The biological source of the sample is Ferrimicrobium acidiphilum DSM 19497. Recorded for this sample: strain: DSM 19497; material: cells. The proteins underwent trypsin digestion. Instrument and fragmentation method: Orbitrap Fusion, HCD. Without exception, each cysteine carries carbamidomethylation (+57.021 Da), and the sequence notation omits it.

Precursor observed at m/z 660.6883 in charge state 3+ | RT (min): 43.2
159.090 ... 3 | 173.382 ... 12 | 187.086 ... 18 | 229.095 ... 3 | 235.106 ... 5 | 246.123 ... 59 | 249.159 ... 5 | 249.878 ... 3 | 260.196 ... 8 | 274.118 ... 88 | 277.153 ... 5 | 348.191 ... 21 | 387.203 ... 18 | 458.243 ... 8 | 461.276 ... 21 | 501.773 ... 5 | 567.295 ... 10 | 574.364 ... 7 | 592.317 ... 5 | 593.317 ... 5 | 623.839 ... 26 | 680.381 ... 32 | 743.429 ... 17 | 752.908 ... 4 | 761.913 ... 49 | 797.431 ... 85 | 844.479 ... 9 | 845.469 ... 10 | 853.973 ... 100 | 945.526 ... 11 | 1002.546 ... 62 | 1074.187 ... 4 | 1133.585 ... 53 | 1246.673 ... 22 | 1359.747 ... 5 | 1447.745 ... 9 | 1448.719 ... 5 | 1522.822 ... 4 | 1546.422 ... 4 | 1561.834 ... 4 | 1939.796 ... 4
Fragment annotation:
m/z 159.090: immonium W
m/z 235.106: internal AY
m/z 246.123: a2
m/z 249.159: internal YL-CO
m/z 260.196: y2
m/z 274.118: b2
m/z 277.153: internal YL
m/z 348.191: internal LAY
m/z 387.203: b3
m/z 458.243: b4
m/z 461.276: internal LAYL
m/z 501.773: y9(2+)
m/z 567.295: y10(2+)
m/z 623.839: y11(2+)
m/z 680.381: y12(2+)
m/z 743.429: y6
m/z 752.908: y13-H2O(2+)
m/z 761.913: y13(2+)
m/z 797.431: y14(2+)
m/z 844.479: y7
m/z 853.973: y15(2+)
m/z 945.526: y8
m/z 1002.546: y9
m/z 1133.585: y10
m/z 1246.673: y11
m/z 1359.747: y12
m/z 1522.822: y13
Proposed peptide: SWLAYLLMGTTPKEELK (prob. 0.99)
Mods: none
Monoisotopic mass: 1979.0438 Da
Precursor mass error: -0.4 ppm
Matched intensity: 89%
Bonds covered: 11 of 16
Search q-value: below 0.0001
From protein: DNA-directed RNA polymerase subunit beta' (rpoC, A0A0D8FX28)
Protein positions: 112-128